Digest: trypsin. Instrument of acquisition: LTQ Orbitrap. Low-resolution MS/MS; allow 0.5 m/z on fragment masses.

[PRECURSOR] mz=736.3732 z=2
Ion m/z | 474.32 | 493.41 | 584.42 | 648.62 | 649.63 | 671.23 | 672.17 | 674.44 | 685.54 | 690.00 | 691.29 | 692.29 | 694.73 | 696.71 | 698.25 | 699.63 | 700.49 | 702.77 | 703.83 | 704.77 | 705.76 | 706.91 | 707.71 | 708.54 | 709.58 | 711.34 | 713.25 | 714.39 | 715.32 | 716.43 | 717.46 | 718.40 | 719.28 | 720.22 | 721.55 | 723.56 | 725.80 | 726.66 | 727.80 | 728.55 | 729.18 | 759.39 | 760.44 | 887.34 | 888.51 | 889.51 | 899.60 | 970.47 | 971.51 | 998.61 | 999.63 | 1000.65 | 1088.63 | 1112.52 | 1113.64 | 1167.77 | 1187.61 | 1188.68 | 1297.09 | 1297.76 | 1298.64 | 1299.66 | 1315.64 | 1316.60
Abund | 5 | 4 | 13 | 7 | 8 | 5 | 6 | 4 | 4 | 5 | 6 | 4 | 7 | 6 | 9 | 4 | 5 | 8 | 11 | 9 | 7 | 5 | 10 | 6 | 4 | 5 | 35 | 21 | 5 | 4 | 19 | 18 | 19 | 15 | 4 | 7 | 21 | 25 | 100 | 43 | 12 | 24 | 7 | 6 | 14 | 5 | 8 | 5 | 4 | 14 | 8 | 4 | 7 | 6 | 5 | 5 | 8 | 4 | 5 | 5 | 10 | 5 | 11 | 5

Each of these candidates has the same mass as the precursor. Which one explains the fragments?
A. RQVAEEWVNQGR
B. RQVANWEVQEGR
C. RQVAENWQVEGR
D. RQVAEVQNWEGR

Final answer: A, RQVAEEWVNQGR.

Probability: 99%
Peak labels:
474.32 → y4
584.42 → b5
713.25 → b6
714.39 → b6 M+1
727.80 → parent-H2O 2+
759.39 → y6
760.44 → y6 M+1
888.51 → y7
889.51 → y7 M+1
899.60 → b7
998.61 → b8
999.63 → b8 M+1
1088.63 → y9
1112.52 → b9
1113.64 → b9 M+1
1187.61 → y10
1188.68 → y10 M+1
1298.64 → y11-NH3
1299.66 → y11-NH3 M+1
1315.64 → y11
1316.60 → y11 M+1